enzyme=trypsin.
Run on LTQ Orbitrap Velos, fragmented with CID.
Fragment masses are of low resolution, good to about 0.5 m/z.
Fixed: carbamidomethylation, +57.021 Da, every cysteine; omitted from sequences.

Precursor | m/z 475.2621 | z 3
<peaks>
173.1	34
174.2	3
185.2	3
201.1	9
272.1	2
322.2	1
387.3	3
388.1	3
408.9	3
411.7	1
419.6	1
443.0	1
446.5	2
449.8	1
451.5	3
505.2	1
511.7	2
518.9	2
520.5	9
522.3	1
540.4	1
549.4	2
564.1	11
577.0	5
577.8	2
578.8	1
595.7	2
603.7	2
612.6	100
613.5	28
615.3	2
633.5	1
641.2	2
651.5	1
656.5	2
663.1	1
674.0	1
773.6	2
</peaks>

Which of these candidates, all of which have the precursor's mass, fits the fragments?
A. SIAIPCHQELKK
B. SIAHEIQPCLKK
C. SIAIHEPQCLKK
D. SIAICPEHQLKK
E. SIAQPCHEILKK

C, peptide SIAIHEPQCLKK.

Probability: 0.99
Fragment matches: 173.1 a2; 201.1 b2; 272.1 b3; 387.3 y6^2; 408.9 y10^3; 520.5 y8^2; 577.0 y9^2; 612.6 y10^2